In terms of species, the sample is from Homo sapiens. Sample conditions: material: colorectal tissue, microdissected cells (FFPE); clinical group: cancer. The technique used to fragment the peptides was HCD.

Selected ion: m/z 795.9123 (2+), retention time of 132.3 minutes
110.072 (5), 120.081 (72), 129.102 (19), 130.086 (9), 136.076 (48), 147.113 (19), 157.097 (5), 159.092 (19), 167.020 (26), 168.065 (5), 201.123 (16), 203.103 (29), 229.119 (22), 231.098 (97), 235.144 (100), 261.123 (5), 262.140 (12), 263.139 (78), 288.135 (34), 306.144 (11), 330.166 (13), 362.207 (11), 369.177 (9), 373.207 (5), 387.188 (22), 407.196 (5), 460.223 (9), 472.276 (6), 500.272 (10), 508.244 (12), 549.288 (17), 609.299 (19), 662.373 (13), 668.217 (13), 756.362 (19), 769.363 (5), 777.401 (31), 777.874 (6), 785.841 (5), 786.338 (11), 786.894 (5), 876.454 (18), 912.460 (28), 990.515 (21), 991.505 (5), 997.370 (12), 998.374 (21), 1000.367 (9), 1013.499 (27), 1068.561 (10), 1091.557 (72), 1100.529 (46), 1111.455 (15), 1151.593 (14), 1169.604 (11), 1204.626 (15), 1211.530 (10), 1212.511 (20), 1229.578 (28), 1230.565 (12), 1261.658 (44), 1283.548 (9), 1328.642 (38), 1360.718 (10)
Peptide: TEVGITNVDLSTVDK
Certainty: firm
PTMs: none; Formula: C67H115N17O27; Theoretical neutral mass: 1589.8148 Da; Mass error: -3.0 ppm; Matched intensity: 32%; Cleavages seen: 10 of 14; Protein's organism: Homo sapiens; Order not fixed by the main ion series: T1-E2, N7-V8, S11-V13
Peak assignments:
110.072 5 unassigned
120.081 72 unassigned
129.102 19 y1-H2O
130.086 9 y1-NH3
136.076 48 unassigned
147.113 19 y1
157.097 5 unassigned
159.092 19 unassigned
167.020 26 unassigned
168.065 5 unassigned
201.123 16 unassigned
203.103 29 a2
229.119 22 unassigned
231.098 97 b2
235.144 100 unassigned
261.123 5 unassigned
262.140 12 y2
263.139 78 unassigned
288.135 34 unassigned
306.144 11 unassigned
330.166 13 b3
362.207 11 unassigned
369.177 9 b4-H2O
373.207 5 unassigned
387.188 22 b4
407.196 5 unassigned
460.223 9 unassigned
472.276 6 a5
500.272 10 b5
508.244 12 unassigned
549.288 17 y5
609.299 19 unassigned
662.373 13 y6
668.217 13 unassigned
756.362 19 unassigned
769.363 5 unassigned
777.401 31 y7
777.874 6 unassigned
785.841 5 unassigned
786.338 11 unassigned
786.894 5 unassigned
876.454 18 unassigned
912.460 28 unassigned
990.515 21 y9
991.505 5 unassigned
997.370 12 unassigned
998.374 21 unassigned
1000.367 9 unassigned
1013.499 27 unassigned
1068.561 10 unassigned
1091.557 72 y10
1100.529 46 unassigned
1111.455 15 unassigned
1151.593 14 unassigned
1169.604 11 unassigned
1204.626 15 unassigned
1211.530 10 unassigned
1212.511 20 unassigned
1229.578 28 unassigned
1230.565 12 unassigned
1261.658 44 y12
1283.548 9 unassigned
1328.642 38 unassigned
1360.718 10 unassigned